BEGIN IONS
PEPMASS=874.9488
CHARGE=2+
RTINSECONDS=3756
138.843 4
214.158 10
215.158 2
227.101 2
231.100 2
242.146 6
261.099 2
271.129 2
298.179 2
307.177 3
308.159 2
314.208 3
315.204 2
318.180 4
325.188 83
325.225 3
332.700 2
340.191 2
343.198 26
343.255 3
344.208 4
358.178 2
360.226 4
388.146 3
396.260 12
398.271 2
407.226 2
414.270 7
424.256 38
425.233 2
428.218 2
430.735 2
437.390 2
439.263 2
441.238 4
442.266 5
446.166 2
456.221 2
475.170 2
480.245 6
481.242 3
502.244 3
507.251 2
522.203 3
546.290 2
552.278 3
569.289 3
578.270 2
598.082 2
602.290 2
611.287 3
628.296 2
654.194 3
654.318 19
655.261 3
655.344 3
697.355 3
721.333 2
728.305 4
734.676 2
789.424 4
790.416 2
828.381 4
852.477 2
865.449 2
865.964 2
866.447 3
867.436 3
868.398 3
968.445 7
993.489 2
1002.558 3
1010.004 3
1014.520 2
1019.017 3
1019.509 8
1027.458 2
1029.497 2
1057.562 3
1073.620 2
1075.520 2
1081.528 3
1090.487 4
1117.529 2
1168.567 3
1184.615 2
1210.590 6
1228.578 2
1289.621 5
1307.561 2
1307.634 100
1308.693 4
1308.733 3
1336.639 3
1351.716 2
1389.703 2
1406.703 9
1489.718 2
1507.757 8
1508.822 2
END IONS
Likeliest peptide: [Carbamidomethyl]-ALTVPELTQQMFDAK, 70%
Measured neutral mass: 1747.883 Da
Peak identities: y4 480.245, y5 +M 611.287, y8 +TQQ 968.445, y9 +L 1081.528, y10 +E 1210.590, y11 +P 1307.634, y11²⁺ 654.318, y12 +V 1406.703, y13 +T 1507.757, b2 +[Carbamidomethyl]-AL 242.146, b3 +T 343.198, b4 +V 442.266, y6-H2O 721.333, y11-H2O 1289.621, y13-H2O 1489.718, b3-H2O 325.188, b4-H2O 424.256, a2 214.158, a3 315.204, a4 414.270, precursor-NH3²⁺ 866.447, internal PE 227.101, internal TVP 298.179, internal LTV 314.208, internal PELT 441.238, internal QMFD 522.203, internal PELTQQ 697.355

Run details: Sampled organism(s): Homo sapiens. Enzyme used for proteolysis: trypsin.